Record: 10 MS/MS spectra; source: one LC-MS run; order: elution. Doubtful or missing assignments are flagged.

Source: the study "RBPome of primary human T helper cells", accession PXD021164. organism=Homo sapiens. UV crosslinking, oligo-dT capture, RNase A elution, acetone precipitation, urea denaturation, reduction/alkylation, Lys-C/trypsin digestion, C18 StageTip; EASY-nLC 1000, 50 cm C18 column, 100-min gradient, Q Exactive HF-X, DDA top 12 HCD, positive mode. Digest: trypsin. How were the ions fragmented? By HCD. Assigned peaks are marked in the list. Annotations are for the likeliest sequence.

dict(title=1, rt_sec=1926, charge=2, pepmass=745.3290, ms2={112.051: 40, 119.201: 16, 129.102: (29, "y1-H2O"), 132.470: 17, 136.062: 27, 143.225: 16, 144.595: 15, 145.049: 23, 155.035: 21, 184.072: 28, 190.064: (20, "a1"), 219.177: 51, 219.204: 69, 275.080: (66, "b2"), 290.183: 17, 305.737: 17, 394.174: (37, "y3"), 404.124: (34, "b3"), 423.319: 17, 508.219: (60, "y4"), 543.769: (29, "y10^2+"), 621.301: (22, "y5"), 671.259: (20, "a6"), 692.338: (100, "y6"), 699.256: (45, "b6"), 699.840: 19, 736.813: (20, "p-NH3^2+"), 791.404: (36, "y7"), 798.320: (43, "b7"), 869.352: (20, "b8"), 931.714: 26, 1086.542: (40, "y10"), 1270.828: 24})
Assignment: [Carbamidomethyl]-C[Carbamidomethyl]GETGHVAINC[Carbamidomethyl]SK
Est. probability: 70%
Neutral mass: 1488.643 Da

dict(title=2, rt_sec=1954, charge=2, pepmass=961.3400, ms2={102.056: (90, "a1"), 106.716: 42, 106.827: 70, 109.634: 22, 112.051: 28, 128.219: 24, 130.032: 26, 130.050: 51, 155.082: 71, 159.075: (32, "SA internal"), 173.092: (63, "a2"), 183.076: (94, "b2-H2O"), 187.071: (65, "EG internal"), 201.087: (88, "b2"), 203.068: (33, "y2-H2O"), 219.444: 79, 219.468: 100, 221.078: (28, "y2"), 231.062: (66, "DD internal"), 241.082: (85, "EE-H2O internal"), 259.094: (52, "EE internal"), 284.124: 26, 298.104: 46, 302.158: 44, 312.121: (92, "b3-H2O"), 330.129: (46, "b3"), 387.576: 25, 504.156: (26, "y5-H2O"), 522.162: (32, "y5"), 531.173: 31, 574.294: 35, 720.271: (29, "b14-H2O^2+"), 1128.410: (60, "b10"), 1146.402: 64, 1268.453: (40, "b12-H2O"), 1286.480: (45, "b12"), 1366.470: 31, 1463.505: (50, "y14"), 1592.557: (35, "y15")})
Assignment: EAEEGED[Dehydrated]DRDSANGEDDS
Est. probability: 10%
Alternative assignments: EAEEGEDD[Dehydrated]RDSANGEDDS, probability 10%; EAEEGEDDRD[Dehydrated]SANGEDDS, probability 10%; EAEEGE[Dehydrated]DDRDSANGEDDS, probability 5%
The fragments leave the site open.
Neutral mass: 1920.665 Da

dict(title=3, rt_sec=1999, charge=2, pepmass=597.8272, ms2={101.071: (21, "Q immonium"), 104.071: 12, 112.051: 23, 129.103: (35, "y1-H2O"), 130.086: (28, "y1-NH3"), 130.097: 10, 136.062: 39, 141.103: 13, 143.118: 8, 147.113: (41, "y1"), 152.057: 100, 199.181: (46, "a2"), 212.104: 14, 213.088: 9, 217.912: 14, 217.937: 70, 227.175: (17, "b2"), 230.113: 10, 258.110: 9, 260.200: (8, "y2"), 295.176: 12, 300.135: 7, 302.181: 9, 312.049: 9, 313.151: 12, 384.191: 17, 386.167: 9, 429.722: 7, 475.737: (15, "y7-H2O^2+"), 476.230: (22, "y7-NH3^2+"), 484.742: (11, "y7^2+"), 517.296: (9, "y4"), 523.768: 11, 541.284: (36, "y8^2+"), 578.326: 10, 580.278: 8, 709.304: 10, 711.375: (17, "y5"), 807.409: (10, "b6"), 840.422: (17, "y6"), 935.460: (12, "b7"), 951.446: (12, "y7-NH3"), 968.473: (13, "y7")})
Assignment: ILQEH[Carbamidomethyl]EQIK
Est. probability: 75%
Neutral mass: 1193.640 Da

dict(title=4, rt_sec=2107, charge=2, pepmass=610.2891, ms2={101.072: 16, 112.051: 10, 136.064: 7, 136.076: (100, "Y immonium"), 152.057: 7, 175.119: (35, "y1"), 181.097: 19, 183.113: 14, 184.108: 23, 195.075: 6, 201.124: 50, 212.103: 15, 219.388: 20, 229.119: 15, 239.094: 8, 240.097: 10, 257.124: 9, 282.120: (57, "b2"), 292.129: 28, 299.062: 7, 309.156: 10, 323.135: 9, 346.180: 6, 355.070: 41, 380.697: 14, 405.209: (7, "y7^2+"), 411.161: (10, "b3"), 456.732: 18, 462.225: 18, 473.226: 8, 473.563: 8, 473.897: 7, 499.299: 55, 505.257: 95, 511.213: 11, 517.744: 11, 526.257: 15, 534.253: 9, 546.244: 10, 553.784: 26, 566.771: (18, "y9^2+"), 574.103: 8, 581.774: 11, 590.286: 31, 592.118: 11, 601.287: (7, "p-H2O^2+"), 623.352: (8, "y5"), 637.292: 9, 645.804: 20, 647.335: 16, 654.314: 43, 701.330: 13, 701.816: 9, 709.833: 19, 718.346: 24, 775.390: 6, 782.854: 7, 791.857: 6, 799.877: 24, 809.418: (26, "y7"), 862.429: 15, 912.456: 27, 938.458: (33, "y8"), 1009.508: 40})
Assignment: SH[Carbamidomethyl]EGETAYIR
Est. probability: 90%
Elemental formula: C51H78N16O19
Theoretical neutral mass: 1218.5629 Da
Cleavages seen: 5 of 9
Neutral mass: 1218.564 Da

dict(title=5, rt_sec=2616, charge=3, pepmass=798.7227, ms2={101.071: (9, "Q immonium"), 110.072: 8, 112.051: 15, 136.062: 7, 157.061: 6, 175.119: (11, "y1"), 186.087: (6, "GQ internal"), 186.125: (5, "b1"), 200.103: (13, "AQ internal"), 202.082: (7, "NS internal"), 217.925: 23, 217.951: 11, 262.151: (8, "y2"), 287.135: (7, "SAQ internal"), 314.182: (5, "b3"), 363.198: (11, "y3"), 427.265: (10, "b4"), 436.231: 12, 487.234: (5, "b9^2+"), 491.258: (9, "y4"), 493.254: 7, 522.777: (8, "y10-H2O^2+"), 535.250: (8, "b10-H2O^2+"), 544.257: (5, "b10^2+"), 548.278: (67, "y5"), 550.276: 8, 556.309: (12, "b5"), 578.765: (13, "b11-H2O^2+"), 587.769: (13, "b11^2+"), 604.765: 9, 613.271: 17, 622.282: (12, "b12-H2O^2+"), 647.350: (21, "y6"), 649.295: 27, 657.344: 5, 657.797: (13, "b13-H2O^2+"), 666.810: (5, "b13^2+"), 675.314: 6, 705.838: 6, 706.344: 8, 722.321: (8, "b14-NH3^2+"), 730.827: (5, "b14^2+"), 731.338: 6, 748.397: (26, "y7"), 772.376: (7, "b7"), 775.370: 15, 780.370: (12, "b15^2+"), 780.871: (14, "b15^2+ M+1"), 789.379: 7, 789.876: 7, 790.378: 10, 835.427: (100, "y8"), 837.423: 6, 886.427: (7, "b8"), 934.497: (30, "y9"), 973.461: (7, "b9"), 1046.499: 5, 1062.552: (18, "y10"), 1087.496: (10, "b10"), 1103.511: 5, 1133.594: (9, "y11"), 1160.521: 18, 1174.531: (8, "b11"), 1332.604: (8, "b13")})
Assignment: [Carbamidomethyl]-KGALETDNSNSSAQVSTVGQTSR
Est. probability: 65%
Alternative assignments: K[Carbamidomethyl]GALETDNSNSSAQVSTVGQTSR, probability 5%
The fragments leave the site open.
Neutral mass: 2393.146 Da

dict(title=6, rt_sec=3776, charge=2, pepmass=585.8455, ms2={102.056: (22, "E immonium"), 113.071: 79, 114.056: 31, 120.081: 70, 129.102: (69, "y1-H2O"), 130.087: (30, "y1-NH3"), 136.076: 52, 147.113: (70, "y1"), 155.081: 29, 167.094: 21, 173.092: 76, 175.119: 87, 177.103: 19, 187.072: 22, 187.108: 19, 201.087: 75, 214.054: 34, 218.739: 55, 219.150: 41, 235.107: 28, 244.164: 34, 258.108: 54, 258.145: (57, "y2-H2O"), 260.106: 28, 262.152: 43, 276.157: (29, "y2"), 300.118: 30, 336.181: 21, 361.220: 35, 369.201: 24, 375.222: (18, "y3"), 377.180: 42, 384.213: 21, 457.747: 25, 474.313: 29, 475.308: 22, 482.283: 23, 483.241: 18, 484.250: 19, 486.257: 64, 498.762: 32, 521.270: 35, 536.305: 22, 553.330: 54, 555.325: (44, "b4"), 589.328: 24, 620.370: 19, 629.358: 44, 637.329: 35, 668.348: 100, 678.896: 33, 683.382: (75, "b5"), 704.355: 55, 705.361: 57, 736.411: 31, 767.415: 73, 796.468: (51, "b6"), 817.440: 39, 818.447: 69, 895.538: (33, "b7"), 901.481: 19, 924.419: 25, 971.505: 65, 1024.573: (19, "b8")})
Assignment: [Carbamidomethyl]-RLLDQIVEK
Est. probability: 45%
Alternative assignments: RLLD[Carbamidomethyl]QIVEK, probability 25%
The fragments leave the site open.
Neutral mass: 1169.676 Da

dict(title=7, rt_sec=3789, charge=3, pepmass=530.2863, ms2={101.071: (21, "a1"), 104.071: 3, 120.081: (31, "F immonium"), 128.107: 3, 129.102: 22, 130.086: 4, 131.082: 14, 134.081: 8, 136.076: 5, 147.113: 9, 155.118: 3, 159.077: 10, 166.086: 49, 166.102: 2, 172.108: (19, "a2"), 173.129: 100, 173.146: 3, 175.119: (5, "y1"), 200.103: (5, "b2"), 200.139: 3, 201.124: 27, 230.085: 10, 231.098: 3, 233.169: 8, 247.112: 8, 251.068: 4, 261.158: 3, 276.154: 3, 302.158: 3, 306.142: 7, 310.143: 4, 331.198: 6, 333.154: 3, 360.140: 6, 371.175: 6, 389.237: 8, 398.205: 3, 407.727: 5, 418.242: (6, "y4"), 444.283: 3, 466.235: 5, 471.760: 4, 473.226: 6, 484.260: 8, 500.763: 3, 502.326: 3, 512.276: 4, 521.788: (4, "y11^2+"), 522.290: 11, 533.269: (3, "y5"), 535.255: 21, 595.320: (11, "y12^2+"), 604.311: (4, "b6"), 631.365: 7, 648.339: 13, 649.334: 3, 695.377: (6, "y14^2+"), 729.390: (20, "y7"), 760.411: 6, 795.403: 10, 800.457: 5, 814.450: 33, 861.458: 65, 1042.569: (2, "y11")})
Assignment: [Carbamidomethyl]-AASIFGGAKPVDTAAR
Est. probability: 70%
Neutral mass: 1587.837 Da

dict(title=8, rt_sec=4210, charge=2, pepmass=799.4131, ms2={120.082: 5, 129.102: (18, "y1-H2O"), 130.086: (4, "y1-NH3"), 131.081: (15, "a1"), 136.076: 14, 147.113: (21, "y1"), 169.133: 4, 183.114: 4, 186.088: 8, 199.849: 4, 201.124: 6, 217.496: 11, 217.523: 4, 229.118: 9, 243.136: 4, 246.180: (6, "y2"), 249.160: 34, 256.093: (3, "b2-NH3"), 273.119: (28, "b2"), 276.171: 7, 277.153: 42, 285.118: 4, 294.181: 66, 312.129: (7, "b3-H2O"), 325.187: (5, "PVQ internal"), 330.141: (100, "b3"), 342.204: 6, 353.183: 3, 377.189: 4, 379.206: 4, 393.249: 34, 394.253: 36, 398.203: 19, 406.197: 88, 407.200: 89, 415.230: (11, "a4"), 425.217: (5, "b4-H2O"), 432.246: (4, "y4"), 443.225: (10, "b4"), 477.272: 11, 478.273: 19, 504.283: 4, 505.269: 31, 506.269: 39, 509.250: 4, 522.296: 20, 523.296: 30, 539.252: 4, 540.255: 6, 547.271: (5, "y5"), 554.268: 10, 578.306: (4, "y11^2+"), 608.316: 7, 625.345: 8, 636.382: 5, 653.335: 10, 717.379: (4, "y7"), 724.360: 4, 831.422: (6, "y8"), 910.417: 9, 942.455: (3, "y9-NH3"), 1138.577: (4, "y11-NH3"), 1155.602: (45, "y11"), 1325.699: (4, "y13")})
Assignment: [Carbamidomethyl]-TNGLPVQNGIDADVK
Est. probability: 65%
Neutral mass: 1596.812 Da

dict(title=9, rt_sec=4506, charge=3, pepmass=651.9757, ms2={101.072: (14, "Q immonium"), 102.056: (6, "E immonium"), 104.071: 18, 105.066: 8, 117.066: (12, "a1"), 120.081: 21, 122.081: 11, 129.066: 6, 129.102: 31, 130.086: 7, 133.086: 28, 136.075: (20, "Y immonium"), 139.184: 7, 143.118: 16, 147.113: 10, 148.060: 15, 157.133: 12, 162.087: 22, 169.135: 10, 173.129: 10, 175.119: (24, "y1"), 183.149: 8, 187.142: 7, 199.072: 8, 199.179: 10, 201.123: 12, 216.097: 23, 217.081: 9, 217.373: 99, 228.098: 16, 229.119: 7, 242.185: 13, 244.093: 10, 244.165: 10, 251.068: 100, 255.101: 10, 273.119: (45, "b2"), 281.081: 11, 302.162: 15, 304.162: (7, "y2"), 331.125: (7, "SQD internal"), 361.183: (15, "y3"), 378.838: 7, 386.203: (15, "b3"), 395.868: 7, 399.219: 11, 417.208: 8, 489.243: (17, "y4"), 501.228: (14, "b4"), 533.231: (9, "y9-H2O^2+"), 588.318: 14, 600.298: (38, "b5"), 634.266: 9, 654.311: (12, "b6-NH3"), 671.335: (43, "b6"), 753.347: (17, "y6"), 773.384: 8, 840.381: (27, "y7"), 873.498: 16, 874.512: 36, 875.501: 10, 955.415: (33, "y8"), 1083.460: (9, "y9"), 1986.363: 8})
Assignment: [Carbamidomethyl]-SQIDVALSQDSTYQGER
Est. probability: 70%
Neutral mass: 1952.905 Da

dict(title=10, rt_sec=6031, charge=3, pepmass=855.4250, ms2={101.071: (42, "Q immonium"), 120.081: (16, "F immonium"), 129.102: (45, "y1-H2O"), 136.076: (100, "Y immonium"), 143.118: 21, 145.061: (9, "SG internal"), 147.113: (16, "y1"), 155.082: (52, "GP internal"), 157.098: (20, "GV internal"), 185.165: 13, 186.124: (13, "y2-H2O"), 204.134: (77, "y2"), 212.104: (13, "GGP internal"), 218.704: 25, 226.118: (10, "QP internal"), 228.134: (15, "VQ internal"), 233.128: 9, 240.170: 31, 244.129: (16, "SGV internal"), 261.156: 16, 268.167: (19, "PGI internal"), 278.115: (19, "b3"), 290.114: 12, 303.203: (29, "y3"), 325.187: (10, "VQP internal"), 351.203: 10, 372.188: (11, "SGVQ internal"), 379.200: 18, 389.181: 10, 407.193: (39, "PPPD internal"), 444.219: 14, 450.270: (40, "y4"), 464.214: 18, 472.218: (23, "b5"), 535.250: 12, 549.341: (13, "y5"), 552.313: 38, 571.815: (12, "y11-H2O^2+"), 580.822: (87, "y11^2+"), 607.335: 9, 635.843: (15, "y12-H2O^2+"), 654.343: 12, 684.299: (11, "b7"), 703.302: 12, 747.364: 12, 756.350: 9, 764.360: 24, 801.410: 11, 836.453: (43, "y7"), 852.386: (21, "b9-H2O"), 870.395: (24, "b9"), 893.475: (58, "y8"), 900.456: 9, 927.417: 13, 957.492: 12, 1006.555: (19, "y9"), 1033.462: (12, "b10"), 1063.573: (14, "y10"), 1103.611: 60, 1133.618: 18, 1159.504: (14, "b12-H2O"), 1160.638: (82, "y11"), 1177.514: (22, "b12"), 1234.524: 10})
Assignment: YGGPPPDSVYSGVQPGIGTE[Carbamidomethyl]VFVGK
Est. probability: 75%
Neutral mass: 2563.253 Da